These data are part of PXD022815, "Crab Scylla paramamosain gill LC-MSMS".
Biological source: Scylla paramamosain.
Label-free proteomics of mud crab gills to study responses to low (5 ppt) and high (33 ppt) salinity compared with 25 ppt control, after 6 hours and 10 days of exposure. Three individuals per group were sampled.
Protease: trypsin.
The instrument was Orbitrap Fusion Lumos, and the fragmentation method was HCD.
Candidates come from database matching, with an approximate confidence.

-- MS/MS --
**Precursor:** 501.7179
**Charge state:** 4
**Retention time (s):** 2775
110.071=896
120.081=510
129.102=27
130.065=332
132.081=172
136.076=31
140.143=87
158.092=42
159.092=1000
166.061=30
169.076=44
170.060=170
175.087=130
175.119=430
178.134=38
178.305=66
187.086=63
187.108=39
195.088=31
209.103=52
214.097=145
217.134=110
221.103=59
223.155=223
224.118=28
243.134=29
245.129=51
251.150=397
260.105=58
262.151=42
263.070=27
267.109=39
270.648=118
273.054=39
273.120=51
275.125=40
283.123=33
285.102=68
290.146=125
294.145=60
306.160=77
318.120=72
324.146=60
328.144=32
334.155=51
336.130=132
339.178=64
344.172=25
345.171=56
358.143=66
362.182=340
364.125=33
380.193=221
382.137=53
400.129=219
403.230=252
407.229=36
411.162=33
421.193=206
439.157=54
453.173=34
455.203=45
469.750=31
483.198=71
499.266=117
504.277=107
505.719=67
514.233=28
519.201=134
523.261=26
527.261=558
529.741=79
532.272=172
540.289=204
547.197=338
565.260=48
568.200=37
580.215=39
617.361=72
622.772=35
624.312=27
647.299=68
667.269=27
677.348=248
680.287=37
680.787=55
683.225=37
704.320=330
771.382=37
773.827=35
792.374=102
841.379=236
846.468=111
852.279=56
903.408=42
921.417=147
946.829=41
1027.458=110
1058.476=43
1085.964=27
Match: HM[Oxidation]DFPFWWHGDEIDR
Estimated confidence: 99%
Mods: oxidation on M2
Formula: C93H118N24O25S
Mass error: +0.2 ppm
Intensity explained: 50%
Neutral mass: 2002.842 Da
Matched peaks: 159.09 = imm W, 110.07 = imm H, 120.08 = imm F, 175.12 = y1, 547.20 = b4, 704.32 = y6, 403.23 = y3, 841.38 = y7, 400.13 = b3, 421.19 = y7++, 532.27 = y4, 519.20 = a4, 336.13 = b3-CH4SO, 290.15 = y2, 217.13 = FP-CO internal, 1027.46 = y8, 306.16 = FW-CO internal, 483.20 = b4-CH4SO, 647.30 = y5, 285.10 = b2, 505.72 = y8-NH3++, 324.15 = WH internal, 221.10 = b2-CH4SO, 439.16 = HGDE internal, 334.16 = FW internal, 273.12 = y2-NH3, 245.13 = FP internal, 158.09 = y1-NH3, 195.09 = HG internal, 243.13 = EI internal, 514.23 = y8++, 263.07 = M[Oxidation]D internal